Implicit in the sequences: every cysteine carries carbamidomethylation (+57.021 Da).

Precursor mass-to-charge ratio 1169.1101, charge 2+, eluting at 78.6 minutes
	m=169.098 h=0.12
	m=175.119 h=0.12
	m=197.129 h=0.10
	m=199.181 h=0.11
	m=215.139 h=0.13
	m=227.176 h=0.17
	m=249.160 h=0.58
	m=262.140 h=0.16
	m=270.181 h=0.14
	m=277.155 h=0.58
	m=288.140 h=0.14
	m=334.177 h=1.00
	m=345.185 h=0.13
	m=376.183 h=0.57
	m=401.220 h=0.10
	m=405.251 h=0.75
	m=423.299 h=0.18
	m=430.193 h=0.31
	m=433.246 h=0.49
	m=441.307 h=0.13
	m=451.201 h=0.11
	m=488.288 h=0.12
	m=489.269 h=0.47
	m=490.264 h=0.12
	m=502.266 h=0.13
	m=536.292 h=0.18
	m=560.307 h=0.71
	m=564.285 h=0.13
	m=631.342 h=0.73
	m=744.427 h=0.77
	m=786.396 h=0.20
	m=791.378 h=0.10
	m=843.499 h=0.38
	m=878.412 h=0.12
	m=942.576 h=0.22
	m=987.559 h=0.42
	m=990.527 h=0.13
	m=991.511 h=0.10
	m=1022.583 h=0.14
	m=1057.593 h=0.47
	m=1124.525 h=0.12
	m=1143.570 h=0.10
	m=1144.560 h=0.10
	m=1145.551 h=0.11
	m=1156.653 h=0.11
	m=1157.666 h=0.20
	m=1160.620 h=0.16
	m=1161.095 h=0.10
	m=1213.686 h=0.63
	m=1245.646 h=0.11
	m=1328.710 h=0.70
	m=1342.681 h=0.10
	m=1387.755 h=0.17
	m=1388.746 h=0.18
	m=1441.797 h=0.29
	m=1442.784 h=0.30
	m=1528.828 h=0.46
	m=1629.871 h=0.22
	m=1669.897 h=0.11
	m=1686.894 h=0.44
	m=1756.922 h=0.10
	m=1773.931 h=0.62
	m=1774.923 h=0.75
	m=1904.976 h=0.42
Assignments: 262.14 -> y2+, 376.18 -> y3+, 489.27 -> y4+, 560.31 -> y5+, 631.34 -> y6+, 744.43 -> y7+, 843.50 -> y8+, 1057.59 -> y10+, 1156.65 -> y11+, 1213.69 -> y12+, 1328.71 -> y13+, 1441.80 -> y14+, 1528.83 -> y15+, 1629.87 -> y16+, 1686.89 -> y17+, 1773.93 -> y18+, 1904.98 -> y19+, 277.16 -> b2+, 334.18 -> b3+, 433.25 -> b4+, 564.29 -> b5+, 1124.53 -> b11+, 791.38 -> b8-H2O+, 878.41 -> b9-H2O+, 249.16 -> a2+, 405.25 -> a4+, 536.29 -> a5+, 270.18 -> int IGV, 288.14 -> int GVM, 401.22 -> int IGVM, 490.26 -> y4+ isotope, 1442.78 -> y14+ isotope, 1774.92 -> y18+ isotope
Match: YIGVMSGTSLDGVDVVLAAINDK, firm
Mods: none
Chemical formula: C102H169N25O35S
Theoretical neutral mass: 2336.1934 Da
Matched intensity: 75%
Bond coverage: 19 of 22
Source protein: Anhydro-N-acetylmuramic acid kinase (anmK, Q7N3W4)
Residues: 8-30
Protein's organism: Photorhabdus laumondii
Precursor neutral mass: 2336.206 Da
Residues whose order the peaks leave open: Y1-I2, D14-V15, D22-K23

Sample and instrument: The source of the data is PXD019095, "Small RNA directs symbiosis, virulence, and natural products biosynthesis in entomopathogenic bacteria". Organism: Photorhabdus laumondii. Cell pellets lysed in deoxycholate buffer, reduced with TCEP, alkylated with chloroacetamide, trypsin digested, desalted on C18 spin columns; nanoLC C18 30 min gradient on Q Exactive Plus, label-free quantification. Enzyme used for proteolysis: trypsin.